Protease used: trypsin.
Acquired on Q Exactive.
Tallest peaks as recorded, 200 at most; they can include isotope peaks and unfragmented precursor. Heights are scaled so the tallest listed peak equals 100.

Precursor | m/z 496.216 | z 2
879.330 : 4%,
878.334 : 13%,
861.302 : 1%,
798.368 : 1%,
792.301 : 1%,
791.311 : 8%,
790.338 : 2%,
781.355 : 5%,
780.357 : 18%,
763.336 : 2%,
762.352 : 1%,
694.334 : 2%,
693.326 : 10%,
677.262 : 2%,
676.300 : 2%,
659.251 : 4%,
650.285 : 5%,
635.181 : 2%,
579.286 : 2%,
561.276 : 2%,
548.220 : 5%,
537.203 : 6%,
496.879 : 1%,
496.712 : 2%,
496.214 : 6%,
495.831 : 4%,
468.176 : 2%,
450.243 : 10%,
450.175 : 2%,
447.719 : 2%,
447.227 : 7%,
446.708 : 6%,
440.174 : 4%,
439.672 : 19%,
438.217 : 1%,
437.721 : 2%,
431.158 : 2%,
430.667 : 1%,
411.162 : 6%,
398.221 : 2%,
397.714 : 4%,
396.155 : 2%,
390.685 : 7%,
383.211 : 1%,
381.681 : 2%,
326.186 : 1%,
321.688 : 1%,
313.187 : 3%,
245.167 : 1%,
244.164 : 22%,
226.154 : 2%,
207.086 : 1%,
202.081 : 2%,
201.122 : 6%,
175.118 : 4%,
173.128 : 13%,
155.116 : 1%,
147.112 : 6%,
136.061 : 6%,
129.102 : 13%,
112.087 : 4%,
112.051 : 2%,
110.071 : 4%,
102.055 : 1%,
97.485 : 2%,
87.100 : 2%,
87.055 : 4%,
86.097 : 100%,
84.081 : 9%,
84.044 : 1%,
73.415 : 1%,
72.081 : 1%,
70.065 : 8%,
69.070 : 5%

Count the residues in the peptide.
8 residues long.

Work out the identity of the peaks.
y1 = 147.112, y2 = 244.164, y3 = 411.162, y4 = 548.220, y5 = 677.262, y6 = 791.311, y6 2+ = 396.155, y7 = 878.334, y7 2+ = 439.672, b2 = 201.122, y1-H2O = 129.102, y2-H2O = 226.154, y3-H3PO4 = 313.187, y4-H3PO4 = 450.243, y5-H3PO4 = 579.286, y5-H2O = 659.251, y6-H3PO4 = 693.326, y7-H3PO4 = 780.357, y7-NH3 = 861.302, y7-H3PO4 2+ = 390.685, y7-H2O 2+ = 430.667, y7-NH3 2+ = 431.158, b6-H3PO4 = 650.285, a2 = 173.128, prec-H3PO4 2+ = 447.227, prec 2+ = 496.214, internal SN = 202.081, Imm-P = 70.065, Imm-E-H2O = 84.044, Imm-K-NH3 = 84.081, Imm-L/I = 86.097, Imm-N = 87.055, Imm-E = 102.055, Imm-H = 110.071, Imm-L/I 13C = 87.100, y2 13C = 245.167, y7 2+ 13C = 440.174, prec 2+ 13C = 496.712, y6-H3PO4 13C = 694.334, y7-H3PO4 13C = 781.355, y7 13C = 879.330

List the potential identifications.
1. ISNEHS[+79.9663]PK, almost certain, 99%